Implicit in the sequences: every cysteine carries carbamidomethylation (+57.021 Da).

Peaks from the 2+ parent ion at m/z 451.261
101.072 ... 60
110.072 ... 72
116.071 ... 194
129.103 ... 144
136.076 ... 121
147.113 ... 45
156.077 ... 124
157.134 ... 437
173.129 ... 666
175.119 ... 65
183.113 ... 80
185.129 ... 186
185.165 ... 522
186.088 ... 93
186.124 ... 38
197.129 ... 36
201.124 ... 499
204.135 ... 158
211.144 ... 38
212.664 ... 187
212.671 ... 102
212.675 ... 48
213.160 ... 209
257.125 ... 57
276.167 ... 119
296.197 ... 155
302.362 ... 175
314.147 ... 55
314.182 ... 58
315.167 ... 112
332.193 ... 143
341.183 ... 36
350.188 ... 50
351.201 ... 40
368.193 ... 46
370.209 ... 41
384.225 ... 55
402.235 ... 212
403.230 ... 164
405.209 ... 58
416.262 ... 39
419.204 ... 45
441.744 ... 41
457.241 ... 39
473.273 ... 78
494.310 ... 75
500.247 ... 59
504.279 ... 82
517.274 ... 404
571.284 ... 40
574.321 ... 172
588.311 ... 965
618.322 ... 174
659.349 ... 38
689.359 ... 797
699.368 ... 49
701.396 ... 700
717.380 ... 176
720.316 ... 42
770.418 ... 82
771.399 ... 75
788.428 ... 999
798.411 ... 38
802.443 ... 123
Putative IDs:
  ISIANAQGK - 99%
Modified residues: none
Monoisotopic mass: 900.5029 Da
Measured neutral mass: 900.507 Da
Order not fixed by the main ion series: none
Explained peaks:
147.113	y1 +K
204.135	y2 +G
332.193	y3 +Q
403.230	y4 +A
517.274	y5 +N
588.311	y6 +A
701.396	y7 +I
351.201	y7(2+)
788.428	y8 +S
201.124	b2 +IS
129.103	y1-18
186.124	y2-18
314.182	y3-18
315.167	y3-17
500.247	y5-17
571.284	y6-17
770.418	y8-18
771.399	y8-17
183.113	b2-18
296.197	b3-18
173.129	a2
157.134	int IA-28
185.129	int IA
186.088	int AN
257.125	int ANA
314.147	int NAQ
370.209	int IANA
101.072	imm. Q

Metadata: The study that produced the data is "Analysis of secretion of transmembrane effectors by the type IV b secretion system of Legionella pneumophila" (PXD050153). organism=Legionella pneumophila. Protein cleavage by trypsin. Run on Q Exactive, fragmented with HCD.